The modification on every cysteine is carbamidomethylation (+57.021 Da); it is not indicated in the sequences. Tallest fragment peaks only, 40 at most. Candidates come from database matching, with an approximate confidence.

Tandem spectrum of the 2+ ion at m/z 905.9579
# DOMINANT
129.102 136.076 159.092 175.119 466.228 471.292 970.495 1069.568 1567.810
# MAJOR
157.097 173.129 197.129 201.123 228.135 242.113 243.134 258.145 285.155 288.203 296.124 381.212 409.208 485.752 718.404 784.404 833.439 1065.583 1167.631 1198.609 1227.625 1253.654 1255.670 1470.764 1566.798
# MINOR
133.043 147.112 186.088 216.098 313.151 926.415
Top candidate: (pyro)-QSPLGFEVHDEITVTR
Assignment confidence: 0.90
Monoisotopic mass: 1809.8897 Da
Precursor mass error: +6.4 ppm
Matched intensity: 33%
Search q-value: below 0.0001
Organism: Homo sapiens
Residues whose order the peaks leave open: Q1-P3, E11-T15
Marked peaks:
175.119	y1+
296.124	b3+
381.212	a4+
409.208	b4+
466.228	b5+
485.752	y8++
718.404	y6+
833.439	y7+
970.495	y8+
1069.568	y9+
1198.609	y10+

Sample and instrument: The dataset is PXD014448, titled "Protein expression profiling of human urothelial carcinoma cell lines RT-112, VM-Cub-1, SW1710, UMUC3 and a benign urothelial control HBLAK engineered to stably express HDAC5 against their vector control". The sample was taken from Homo sapiens. Sample conditions: strain: UM-UC-3; material: cultured cells; genotype: empty vector control; health: urothelial carcinoma; medium: DMEM GlutaMAX with 10% fetal calf serum. Enzyme: trypsin. Data were collected with HCD fragmentation on Q Exactive.